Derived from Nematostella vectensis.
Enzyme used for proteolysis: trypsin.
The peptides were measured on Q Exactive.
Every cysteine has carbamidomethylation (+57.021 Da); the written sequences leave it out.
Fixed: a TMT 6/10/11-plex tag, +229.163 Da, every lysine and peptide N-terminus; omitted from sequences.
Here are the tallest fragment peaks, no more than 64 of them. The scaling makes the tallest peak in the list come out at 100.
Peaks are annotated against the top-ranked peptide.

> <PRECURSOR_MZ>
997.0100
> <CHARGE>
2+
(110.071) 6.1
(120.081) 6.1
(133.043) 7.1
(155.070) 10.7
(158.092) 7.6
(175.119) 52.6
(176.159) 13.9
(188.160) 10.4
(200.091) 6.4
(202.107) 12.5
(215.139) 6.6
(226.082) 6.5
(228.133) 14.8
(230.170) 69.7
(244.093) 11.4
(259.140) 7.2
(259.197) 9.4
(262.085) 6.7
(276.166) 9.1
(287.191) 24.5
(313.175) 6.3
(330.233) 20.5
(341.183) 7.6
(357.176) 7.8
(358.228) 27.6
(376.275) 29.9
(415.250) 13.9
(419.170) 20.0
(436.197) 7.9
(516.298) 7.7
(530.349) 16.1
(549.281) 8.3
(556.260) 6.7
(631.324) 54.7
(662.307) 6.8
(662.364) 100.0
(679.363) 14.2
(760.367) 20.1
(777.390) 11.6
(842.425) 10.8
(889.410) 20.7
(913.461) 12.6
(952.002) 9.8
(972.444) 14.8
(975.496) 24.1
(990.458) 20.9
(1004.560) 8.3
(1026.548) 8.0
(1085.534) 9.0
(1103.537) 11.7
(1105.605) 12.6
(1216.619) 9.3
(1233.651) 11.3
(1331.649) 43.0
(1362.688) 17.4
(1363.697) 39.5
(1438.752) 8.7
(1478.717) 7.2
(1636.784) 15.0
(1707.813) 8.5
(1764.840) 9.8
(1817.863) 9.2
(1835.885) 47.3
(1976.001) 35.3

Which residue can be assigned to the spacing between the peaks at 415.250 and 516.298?
The step is 101.048; threonine (T) has residue mass 101.048 and matches it.

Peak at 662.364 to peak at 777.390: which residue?
The observed gap, 115.026, agrees with the residue mass of aspartate (D), 115.027.

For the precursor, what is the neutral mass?
Applying (m/z − 1.00728) × 2 yields 1992.005 Da.

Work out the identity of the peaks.
175.119 (y1) | 276.166 (y2) | 436.197 (y3) | 549.281 (y4) | 662.364 (y5) | 777.390 (y6) | 1233.651 (y10) | 1362.688 (y11) | 287.191 (b1) | 358.228 (b2) | 415.250 (b3) | 516.298 (b4) | 631.324 (b5) | 760.367 (b6) | 889.410 (b7) | 990.458 (b8) | 1103.537 (b9) | 1216.619 (b10) | 1331.649 (b11) | 158.092 (y1-NH3) | 259.140 (y2-NH3) | 419.170 (y3-NH3) | 972.444 (b8-H2O) | 1085.534 (b9-H2O) | 259.197 (a1) | 330.233 (a2) | 215.139 (int. TL) | 262.085 (int. CT) | 133.043 (imm C(cam)) | 230.170 (intact tag)

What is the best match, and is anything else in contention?
GAGTDEETLIDILCTR (very strong, 99%)

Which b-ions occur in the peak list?
b1, b2, b3, b4, b5, b6, b7, b8, b9, b10 and b11.

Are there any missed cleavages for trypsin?
Missed cleavages: none.